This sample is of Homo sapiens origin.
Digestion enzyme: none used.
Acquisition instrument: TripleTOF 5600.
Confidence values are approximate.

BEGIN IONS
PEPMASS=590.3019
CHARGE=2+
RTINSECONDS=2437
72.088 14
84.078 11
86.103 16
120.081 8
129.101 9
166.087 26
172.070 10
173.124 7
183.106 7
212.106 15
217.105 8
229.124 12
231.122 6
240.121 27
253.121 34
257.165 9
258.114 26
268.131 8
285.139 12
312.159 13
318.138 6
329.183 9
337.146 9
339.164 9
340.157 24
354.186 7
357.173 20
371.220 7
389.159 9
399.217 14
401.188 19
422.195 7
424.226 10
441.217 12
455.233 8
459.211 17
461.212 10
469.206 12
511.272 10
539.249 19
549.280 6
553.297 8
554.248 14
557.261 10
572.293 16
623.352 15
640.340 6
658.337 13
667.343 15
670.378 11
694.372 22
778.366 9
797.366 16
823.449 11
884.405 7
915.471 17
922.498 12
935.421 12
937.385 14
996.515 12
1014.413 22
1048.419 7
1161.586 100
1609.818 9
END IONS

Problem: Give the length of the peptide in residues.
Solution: 10 amino acid residues.

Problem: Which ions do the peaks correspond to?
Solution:
166.087  y1+ +F
253.121  y2+ +S
623.352  y5+ +KEL
694.372  y6+ +A
922.498  y8+ +VE
258.114  b2+ +QE
357.173  b3+ +V
557.261  b5+ +EA
339.164  b3-H2O+
340.157  b3-NH3+
469.206  b4-NH3+
539.249  b5-H2O+
667.343  b6-H2O+
797.366  b7-NH3+
455.233  b8-H2O++
996.515  b9-H2O+
329.183  a3+
120.081  immonium F

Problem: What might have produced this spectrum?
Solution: QEVEAKELSF - 0.99